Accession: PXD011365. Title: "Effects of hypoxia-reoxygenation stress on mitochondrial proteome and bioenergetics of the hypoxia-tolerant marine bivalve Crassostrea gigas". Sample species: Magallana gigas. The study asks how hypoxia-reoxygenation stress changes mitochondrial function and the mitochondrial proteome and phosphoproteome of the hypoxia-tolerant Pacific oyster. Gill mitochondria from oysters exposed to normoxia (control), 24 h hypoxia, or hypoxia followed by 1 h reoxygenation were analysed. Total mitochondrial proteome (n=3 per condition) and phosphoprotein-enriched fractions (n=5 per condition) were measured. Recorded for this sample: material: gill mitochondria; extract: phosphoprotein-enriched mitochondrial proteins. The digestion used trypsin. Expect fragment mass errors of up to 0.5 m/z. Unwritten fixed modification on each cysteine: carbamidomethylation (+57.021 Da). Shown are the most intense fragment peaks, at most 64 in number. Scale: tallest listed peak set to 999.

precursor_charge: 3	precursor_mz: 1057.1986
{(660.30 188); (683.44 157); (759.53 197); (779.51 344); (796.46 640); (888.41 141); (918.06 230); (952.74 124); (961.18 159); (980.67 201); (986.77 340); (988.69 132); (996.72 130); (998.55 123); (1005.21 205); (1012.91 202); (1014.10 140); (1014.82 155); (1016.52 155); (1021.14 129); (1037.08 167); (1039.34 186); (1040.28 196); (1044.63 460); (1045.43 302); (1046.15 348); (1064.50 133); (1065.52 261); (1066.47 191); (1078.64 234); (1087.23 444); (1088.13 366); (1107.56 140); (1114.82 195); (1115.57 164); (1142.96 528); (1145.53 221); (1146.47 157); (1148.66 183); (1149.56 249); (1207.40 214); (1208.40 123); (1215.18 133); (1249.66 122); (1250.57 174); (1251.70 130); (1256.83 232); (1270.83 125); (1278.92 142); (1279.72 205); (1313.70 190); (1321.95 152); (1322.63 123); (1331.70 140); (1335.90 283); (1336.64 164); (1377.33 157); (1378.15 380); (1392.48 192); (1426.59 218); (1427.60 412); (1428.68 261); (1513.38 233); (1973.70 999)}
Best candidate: unknown